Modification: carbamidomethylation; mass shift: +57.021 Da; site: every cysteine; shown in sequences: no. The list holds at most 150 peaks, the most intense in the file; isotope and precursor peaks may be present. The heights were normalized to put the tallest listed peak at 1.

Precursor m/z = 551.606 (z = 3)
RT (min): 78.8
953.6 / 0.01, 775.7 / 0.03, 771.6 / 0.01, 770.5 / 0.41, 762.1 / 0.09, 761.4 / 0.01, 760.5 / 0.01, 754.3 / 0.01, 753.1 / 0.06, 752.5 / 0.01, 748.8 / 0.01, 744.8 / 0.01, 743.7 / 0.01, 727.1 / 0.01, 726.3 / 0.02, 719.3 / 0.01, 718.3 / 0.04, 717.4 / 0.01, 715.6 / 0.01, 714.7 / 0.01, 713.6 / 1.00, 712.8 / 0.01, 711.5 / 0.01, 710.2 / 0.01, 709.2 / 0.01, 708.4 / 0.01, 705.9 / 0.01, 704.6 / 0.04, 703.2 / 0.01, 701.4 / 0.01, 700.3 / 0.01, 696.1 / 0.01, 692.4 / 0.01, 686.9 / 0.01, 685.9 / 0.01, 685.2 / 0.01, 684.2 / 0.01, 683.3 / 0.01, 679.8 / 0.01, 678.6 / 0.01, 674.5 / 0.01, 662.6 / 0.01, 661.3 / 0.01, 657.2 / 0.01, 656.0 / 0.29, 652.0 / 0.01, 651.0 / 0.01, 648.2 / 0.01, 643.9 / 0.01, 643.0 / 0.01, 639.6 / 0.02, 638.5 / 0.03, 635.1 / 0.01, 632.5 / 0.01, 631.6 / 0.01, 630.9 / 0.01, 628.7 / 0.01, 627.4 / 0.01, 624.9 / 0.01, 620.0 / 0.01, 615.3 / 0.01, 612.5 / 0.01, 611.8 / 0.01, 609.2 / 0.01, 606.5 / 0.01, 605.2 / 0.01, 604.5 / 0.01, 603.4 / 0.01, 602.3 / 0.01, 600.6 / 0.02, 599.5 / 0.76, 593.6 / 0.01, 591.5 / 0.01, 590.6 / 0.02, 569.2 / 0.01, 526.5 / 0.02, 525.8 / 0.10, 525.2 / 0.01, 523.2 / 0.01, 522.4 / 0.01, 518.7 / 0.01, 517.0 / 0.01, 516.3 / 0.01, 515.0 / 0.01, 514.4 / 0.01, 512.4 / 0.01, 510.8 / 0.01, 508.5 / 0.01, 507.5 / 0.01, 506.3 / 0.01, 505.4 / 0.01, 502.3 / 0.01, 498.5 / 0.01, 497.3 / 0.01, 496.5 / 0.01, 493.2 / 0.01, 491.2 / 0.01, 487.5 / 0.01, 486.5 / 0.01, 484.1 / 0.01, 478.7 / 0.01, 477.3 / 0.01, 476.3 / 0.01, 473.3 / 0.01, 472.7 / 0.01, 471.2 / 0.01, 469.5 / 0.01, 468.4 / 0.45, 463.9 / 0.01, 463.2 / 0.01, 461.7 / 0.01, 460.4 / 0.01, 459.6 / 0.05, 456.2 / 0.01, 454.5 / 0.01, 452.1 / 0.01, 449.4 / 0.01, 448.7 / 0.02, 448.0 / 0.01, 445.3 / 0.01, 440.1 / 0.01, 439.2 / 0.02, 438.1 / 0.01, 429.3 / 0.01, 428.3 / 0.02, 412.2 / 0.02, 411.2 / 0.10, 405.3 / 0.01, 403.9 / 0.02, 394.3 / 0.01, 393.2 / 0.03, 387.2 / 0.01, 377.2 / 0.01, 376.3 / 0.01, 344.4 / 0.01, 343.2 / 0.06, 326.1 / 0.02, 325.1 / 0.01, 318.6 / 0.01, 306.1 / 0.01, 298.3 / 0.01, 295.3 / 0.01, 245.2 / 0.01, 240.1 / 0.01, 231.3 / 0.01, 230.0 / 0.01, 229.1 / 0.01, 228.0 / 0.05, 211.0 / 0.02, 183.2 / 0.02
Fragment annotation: 468.4 [y7++], 525.8 [y8++], 599.5 [y9++], 656.0 [y10++], 713.6 [y11++], 770.5 [y12++], 228.0 [b2], 343.2 [b3], 718.3 [b6], 762.1 [y12-NH3++], 439.2 [b4-NH3], 440.1 [b4-NH3 isotope], 719.3 [b6 isotope]
Ranked matches:
1. LNDIFDQRARFEE [99%]
Elemental formula: C72H109N21O24
Monoisotopic mass: 1651.7954 Da
Bonds covered: 6 of 12
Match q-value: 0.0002
Protein: Lysine--tRNA ligase, cytoplasmic (krs1, Q9UUE6)
Residues: 506-518
Taxon: Schizosaccharomyces pombe
Precursor neutral mass: 1651.796 Da

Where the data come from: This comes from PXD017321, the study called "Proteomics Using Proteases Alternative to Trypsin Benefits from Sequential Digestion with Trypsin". The analysed material came from Schizosaccharomyces pombe OY26. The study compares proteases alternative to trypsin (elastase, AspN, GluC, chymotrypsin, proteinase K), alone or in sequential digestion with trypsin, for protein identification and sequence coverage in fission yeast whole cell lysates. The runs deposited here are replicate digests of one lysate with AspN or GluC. Sample conditions: strain: oy26; material: whole cell lysate; extract: in-gel digest with GluC. Protease for the digest: Glu-C. Spectra were acquired by CID fragmentation; the instrument was LTQ Orbitrap Elite. The fragment scans are low resolution (about ±0.5 m/z).